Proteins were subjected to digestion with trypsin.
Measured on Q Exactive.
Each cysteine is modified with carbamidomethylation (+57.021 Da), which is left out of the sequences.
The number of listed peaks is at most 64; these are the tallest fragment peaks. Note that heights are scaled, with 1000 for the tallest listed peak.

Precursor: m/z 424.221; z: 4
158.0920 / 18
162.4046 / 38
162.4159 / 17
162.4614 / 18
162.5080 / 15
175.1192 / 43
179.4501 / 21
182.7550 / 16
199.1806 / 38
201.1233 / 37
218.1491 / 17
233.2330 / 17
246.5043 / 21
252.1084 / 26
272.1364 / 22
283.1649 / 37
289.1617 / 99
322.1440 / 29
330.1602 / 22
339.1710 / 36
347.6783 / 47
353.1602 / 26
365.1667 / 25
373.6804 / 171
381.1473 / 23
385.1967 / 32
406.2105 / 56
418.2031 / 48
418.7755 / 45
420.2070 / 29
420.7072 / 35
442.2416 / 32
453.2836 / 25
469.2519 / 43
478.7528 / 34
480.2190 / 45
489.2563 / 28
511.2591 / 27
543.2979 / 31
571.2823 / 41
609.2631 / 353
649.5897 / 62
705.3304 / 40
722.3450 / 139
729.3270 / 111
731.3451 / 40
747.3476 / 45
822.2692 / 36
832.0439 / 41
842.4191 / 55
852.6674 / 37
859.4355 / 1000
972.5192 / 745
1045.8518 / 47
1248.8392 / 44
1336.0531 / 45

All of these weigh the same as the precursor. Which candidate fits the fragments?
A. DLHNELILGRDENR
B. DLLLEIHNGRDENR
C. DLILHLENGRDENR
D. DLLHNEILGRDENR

A, sequence DLHNELILGRDENR. b and y ions that find a matching peak: 10 for A, 5 for B, 5 for C and 8 for D.

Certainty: confident
Fragment ions:
ion	m/z
y1	175.12
y2	289.16
y3	418.20
y6^2+	373.68
y7	859.44
y8	972.52
y12^3+	489.26
b4	480.22
b5	609.26
b6	722.35
y1-NH3	158.09
y2-NH3	272.14
y6-NH3	729.33
y6-NH3^2+	365.17
y7-NH3	842.42
b6-NH3^2+	353.16
a2	201.12
internal HN	252.11
internal LGRD	442.24